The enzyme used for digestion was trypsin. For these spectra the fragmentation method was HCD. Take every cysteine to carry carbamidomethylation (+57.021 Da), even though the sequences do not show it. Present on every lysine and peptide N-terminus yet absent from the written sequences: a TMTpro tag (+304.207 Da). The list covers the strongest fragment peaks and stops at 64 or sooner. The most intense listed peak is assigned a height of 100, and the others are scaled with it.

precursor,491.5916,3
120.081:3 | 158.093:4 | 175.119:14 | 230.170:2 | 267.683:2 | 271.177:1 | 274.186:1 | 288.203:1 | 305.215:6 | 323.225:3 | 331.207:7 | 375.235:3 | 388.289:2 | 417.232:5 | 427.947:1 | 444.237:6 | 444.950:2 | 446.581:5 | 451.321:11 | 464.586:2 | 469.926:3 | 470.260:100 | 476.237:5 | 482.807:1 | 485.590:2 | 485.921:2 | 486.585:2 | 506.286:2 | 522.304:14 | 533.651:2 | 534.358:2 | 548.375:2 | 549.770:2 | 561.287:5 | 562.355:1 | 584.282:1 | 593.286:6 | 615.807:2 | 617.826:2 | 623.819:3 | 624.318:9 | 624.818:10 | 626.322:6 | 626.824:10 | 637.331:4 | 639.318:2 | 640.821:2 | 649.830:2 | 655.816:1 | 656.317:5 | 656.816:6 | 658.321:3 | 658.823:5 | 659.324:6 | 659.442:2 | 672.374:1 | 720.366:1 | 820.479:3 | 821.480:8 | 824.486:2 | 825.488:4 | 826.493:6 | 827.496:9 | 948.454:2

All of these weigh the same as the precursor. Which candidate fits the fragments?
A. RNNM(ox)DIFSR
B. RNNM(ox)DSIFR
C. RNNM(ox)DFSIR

Best fit: C
Matching b and y ions: 5 for A, 5 for B and 9 for C.

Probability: 0.99
What each peak is:
175.119,y1+
288.203,y2+
375.235,y3+
522.304,y4+
637.331,y5+
476.237,b5++
549.770,b6++
593.286,b7++
649.830,b8++
158.093,y1-NH3+
271.177,y2-NH3+
720.366,y6-CH4SO+
948.454,y8-CH4SO+
672.374,b3-NH3+
584.282,b7-H2O++
640.821,b8-H2O++
470.260,p-CH4SO+++
485.590,p-H2O+++
485.921,p-NH3+++
120.081,imm(F)
305.215,whole tag